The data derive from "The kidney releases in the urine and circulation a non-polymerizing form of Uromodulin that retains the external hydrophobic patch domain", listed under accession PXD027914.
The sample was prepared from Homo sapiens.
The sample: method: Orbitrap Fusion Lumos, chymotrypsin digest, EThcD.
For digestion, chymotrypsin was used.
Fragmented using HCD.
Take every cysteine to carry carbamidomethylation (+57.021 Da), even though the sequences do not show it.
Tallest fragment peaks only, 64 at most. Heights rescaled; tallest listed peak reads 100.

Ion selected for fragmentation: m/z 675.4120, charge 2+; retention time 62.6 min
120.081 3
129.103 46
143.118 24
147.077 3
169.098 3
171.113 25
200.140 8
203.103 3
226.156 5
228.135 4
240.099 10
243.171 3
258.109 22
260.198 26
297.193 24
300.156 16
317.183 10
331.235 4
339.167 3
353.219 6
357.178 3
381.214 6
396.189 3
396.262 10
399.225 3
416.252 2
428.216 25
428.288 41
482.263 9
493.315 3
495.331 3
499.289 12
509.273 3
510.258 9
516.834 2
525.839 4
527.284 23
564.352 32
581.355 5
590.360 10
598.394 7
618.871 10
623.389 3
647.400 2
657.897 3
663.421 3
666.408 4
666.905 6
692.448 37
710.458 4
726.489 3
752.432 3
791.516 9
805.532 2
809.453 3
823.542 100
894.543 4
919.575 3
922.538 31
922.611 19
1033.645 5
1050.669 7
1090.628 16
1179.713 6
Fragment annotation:
| m/z | ion |
|---|---|
| 823.54 | y8 |
| 428.29 | y4 |
| 564.35 | PKGLPA internal |
| 922.54 | b9 |
| 260.20 | y2 |
| 171.11 | b2 |
| 428.22 | b4 |
| 297.19 | PAK internal |
| 143.12 | a2 |
| 527.28 | b5 |
| 258.11 | EQ internal |
| 922.61 | y9 |
| 300.16 | b3 |
| 1090.63 | b11 |
| 499.29 | a5 |
| 396.26 | PKGL internal |
| 240.10 | EQ-H2O internal |
| 590.36 | y11²⁺ |
| 510.26 | b5-NH3 |
| 200.14 | AK internal |
| 598.39 | y6 |
| 1050.67 | y10 |
| 666.91 | parent-NH3²⁺ |
| 1179.71 | y11 |
| 226.16 | PK internal |
| 1033.65 | y10-NH3 |
| 666.41 | parent-H2O²⁺ |
| 525.84 | y10²⁺ |
| 894.54 | a9 |
| 331.24 | y3 |
| 228.14 | QV internal |
| 809.45 | b8 |
| 726.49 | y7 |
| 752.43 | b7 |
| 339.17 | EQV-H2O internal |
| 509.27 | b5-H2O |
| 169.10 | PA internal |
| 357.18 | EQV internal |
| 243.17 | y2-NH3 |
| 493.32 | PKGLP internal |
Leading candidate: GLEQVPKGLPAKL
Certainty: 99%
Runners-up: -
PTMs: none
Chemical formula: C62H108N16O17
Precursor error: +1.2 ppm
Intensity explained: 76%
Bonds covered: 10 of 12
Source protein: Monocyte differentiation antigen CD14 (CD14, P08571)
Position in protein: 287-299
Organism: Homo sapiens
Observed mass: 1348.809 Da